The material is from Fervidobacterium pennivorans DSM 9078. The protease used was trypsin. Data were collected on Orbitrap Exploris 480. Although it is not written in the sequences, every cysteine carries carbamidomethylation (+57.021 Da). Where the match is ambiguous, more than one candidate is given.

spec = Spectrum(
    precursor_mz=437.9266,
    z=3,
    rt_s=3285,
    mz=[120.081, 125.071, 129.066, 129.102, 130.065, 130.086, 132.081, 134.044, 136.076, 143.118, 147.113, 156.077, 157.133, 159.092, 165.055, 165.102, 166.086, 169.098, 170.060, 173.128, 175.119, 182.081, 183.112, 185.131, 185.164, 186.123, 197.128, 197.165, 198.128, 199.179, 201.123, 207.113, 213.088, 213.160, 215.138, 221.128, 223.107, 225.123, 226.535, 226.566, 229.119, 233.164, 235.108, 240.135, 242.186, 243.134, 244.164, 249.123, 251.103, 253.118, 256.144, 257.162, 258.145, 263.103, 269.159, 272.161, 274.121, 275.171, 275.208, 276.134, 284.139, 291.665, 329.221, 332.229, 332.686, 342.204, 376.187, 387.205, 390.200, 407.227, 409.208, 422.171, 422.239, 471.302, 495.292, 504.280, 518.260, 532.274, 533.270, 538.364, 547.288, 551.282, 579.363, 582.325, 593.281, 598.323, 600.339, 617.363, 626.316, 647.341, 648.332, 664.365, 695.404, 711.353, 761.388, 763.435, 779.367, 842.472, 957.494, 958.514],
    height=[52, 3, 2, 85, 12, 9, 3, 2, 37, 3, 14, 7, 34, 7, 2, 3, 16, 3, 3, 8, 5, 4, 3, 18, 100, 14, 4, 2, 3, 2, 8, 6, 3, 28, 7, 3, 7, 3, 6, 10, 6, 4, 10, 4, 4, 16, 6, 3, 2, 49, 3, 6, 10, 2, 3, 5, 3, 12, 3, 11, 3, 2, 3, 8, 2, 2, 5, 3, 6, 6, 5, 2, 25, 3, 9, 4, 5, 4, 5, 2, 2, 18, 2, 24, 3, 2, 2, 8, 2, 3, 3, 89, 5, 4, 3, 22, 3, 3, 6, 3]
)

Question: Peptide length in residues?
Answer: 11 residues.

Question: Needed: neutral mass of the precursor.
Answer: 1310.758 Da, which is the difference m/z − 1.00728 multiplied by 3.

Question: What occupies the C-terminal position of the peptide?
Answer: Lysine, K.

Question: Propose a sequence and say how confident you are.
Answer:
1. LKIDFLSYGKK (99%)

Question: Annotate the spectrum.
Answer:
imm. F 120.081
y1-18 129.102
y1-17 130.086
imm. Y 136.076
y1 147.113
b2 242.186
y2 275.208
y5^2 291.665
y3 332.229
y4 495.292
y5 582.325
b5-17 600.339
b5 617.363
y6 695.404
y7 842.472
y8 957.494

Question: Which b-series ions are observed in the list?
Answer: b2 and b5.

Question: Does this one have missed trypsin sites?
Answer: It contains 2, located after K2 and K10.

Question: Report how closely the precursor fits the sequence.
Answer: Error -1.4 ppm vs. calculated m/z 437.9272.